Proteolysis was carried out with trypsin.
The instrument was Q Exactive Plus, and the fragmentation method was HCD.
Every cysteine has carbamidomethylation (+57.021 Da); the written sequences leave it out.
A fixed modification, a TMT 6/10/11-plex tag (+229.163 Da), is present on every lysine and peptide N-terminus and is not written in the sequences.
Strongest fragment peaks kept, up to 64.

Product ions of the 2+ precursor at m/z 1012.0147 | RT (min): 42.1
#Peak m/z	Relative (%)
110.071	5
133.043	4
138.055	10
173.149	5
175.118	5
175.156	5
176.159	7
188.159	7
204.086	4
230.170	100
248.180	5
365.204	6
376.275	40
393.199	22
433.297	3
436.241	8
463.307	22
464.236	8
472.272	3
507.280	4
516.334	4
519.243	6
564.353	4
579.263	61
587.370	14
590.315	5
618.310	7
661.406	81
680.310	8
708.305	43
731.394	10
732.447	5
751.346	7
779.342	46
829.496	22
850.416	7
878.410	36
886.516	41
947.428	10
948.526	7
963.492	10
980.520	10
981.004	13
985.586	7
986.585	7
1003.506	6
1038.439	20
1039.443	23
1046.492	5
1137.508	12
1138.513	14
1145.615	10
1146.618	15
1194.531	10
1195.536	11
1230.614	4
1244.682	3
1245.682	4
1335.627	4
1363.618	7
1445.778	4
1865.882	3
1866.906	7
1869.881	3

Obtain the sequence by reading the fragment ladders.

A neutral mass of 2022.015 Da follows from the precursor at m/z 1012.0147 with charge 2+.

Series: y; read from: C-terminus; start: water plus a proton (19.018):
y1 376.275: +357.257 = K(+229.16)
y2 463.307: +87.032 = S
y3 564.353: +101.046 = T
y4 661.406: +97.053 = P
y5 732.447: +71.041 = A
y6 829.496: +97.049 = P
y7 886.516: +57.020 = G
y8 985.586: +99.070 = V
y9 1145.615: +160.029 = C(+57.02)
y10 1244.682: +99.067 = V
The last y ion falls 778.34 short of MH+, which corresponds to a gap of unknown composition

We read the b series from the N-terminus, starting from a proton (1.007):
b1 393.199: +392.192 = M(+31.99) with the terminal +229.16
b2 464.236: +71.037 = A
b3 579.263: +115.027 = D
b4 708.305: +129.042 = E
b5 779.342: +71.037 = A
b6 878.410: +99.068 = V
b7 1038.439: +160.029 = C(+57.02)
b8 1137.508: +99.069 = V
b9 1194.531: +57.023 = G

Peptide matched to the spectrum: M(diox)ADEAVCVGPAPTSK, computed mass 2022.017 Da.

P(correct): 0.90
Interpreted peaks:
ion	m/z
whole tag	230.170
y4	661.406
b3	579.263
b5	779.342
b4	708.305
y7	886.516
y1	376.275
b6	878.410
b7 isotope	1039.443
y6	829.496
b1	393.199
y2	463.307
b7	1038.439
b8 isotope	1138.513
b8	1137.508
b9 isotope	1195.536
y9	1145.615
b9	1194.531
b2	464.236
a4	680.310
a2	436.241
y8 isotope	986.585
y8	985.586
a6	850.416
a5	751.346
a1	365.204
p-NH3++	1003.506
y5	732.447
y3	564.353
immonium C(cam)	133.043
y10 isotope	1245.682
y10	1244.682